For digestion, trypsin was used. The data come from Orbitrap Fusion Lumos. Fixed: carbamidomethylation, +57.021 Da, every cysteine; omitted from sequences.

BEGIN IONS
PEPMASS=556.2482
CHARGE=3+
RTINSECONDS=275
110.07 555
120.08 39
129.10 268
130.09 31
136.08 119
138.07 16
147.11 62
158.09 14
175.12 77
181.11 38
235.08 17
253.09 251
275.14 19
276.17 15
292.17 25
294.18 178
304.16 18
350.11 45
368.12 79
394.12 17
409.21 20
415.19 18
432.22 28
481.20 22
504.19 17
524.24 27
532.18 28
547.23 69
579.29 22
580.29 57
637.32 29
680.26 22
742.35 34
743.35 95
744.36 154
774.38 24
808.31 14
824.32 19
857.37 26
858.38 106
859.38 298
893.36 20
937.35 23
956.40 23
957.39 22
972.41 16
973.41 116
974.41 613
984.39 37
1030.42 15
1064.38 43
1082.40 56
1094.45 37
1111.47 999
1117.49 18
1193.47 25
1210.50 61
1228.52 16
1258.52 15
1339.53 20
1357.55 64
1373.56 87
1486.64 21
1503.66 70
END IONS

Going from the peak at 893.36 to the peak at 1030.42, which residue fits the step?
They sit 137.06 apart, and that matches histidine (H) (residue mass 137.06).

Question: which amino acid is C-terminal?
Residue: lysine (K).

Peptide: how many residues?
Length: 13 residues.

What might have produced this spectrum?
YKEENNDHLDDFK
Assignment confidence: almost certain, 99%

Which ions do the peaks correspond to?
110.07 immonium H
120.08 immonium F
129.10 y1-H2O
130.09 y1-NH3
136.08 immonium Y
147.11 y1
275.14 b2-NH3
276.17 y2-H2O
292.17 b2
294.18 y2
409.21 y3
481.20 internal-DHLD
524.24 y4
637.32 y5
774.38 y6
893.36 b7
1030.42 b8
1117.49 y9
1228.52 y10-H2O
1258.52 b10
1357.55 y11-H2O
1373.56 b11
1486.64 y12-NH3
1503.66 y12

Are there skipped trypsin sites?
The missed-cleavage count is 1, with no cut after K2.

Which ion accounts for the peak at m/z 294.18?
Peak at m/z 294.18, assigned y2: the last 2 residues (FK), charge 1+.